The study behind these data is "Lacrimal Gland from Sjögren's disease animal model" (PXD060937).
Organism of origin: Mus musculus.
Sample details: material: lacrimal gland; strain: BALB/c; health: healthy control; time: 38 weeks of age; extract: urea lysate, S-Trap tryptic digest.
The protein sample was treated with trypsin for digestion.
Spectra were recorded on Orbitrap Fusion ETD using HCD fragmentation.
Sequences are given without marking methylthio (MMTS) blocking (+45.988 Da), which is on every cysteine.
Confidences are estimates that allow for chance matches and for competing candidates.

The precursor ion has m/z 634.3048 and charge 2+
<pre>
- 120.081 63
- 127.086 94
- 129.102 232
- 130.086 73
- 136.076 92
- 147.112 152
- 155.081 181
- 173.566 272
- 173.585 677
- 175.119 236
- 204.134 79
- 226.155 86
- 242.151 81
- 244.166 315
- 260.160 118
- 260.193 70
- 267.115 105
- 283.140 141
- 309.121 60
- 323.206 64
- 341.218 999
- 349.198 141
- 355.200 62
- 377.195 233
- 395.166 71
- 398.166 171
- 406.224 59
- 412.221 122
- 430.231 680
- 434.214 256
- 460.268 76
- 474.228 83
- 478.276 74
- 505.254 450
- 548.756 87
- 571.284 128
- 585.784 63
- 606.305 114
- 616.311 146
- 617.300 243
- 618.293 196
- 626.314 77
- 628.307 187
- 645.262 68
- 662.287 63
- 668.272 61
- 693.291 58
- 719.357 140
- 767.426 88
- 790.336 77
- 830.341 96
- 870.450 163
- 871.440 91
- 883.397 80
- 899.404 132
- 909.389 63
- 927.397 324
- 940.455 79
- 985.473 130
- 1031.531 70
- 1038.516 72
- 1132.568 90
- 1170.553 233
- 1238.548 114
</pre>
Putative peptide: HWSSSSASPPPK
Match confidence: 90%
Mods: none
Formula: C56H82N16O18
Calculated mass: 1266.5993 Da
Observed mass: 1266.595 Da
Stretches of unproven order: H1-S8
Annotated peaks: 341.218: y3, 927.397: b9, 244.166: y2, 377.195: y8-NH3 2+, 129.102: y1-H2O, 147.112: y1, 899.404: a9, 830.341: b8, 226.155: y2-H2O, 130.086: y1-NH3, 323.206: y3-H2O, 909.389: b9-H2O